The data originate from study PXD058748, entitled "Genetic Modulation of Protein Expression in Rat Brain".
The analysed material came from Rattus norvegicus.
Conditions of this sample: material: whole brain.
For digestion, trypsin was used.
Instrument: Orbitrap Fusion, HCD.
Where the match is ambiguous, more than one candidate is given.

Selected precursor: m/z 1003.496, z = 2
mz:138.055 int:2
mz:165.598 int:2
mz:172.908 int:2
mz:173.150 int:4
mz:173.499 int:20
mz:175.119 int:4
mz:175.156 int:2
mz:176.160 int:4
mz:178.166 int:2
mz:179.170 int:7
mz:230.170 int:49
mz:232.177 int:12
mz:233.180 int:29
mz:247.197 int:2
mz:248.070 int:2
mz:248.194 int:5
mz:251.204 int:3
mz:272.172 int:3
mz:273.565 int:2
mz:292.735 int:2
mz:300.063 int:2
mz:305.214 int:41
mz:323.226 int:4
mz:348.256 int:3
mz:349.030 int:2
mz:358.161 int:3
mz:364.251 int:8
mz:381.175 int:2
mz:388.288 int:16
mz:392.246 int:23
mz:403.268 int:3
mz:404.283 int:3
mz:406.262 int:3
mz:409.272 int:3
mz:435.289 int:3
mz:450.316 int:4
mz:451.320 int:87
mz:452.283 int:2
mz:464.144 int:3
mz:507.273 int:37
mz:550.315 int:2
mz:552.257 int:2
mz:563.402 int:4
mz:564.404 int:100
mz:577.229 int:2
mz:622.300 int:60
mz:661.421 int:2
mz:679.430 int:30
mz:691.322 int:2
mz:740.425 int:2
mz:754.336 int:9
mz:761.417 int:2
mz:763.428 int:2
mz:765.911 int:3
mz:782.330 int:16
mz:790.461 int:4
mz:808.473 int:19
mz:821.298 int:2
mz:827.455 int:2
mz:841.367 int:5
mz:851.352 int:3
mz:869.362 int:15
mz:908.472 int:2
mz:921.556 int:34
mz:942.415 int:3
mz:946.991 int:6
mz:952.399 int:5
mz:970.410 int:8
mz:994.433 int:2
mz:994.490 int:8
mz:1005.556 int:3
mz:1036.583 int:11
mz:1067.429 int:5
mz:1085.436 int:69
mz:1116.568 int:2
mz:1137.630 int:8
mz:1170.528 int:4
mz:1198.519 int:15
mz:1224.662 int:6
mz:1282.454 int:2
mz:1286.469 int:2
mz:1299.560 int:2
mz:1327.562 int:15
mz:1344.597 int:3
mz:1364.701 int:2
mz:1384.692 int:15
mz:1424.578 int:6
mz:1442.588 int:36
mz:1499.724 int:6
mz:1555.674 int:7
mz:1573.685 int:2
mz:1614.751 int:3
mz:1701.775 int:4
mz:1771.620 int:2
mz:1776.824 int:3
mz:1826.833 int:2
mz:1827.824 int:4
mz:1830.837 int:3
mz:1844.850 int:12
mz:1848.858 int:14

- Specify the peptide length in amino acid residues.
  It has 12 residues.

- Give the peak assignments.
  451.32 -> y1 +K(+304.21), 564.40 -> y2 +L, 679.43 -> y3 +D, 808.47 -> y4 +E, 921.56 -> y5 +L, 1036.58 -> y6 +D, 1137.63 -> y7 +T, 1224.66 -> y8 +S, 1384.69 -> y9 +C(+57.02), 1499.72 -> y10 +D, 1614.75 -> y11 +D, 392.25 -> b1 +(+304.21)-S, 507.27 -> b2 +D, 622.30 -> b3 +D, 782.33 -> b4 +C(+57.02), 869.36 -> b5 +S, 970.41 -> b6 +T, 1085.44 -> b7 +D, 1198.52 -> b8 +L, 1327.56 -> b9 +E, 1442.59 -> b10 +D, 1555.67 -> b11 +L, 661.42 -> y3-H2O, 790.46 -> y4-H2O, 851.35 -> b5-H2O, 952.40 -> b6-H2O, 1067.43 -> b7-H2O, 1424.58 -> b10-H2O, 364.25 -> a1, 754.34 -> a4, 841.37 -> a5, 942.42 -> a6, 1170.53 -> a8, 1299.56 -> a9, 994.49 -> parent-H2O++, 248.07 -> internal-C(+57.02)S, 358.16 -> internal-DLE, 464.14 -> internal-DC(+57.02)ST, 305.21 -> whole tag

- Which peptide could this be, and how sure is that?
  - (+304.21)-SDDC(+57.02)STDLEDLK(+304.21) - confident, 99%

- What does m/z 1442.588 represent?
  Ion: b10. m/z: 1442.588. Corresponds to the first 10 residues (SDDCSTDLED), charge 1+.

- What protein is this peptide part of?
  Spire-type actin nucleation factor 1 (Spire1, A0A0G2JZR0), residues 238 to 249 (not unique: other genes encoding it, 1).

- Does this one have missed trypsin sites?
  No.

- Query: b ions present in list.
  b1, b2, b3, b4, b5, b6, b7, b8, b9, b10 and b11.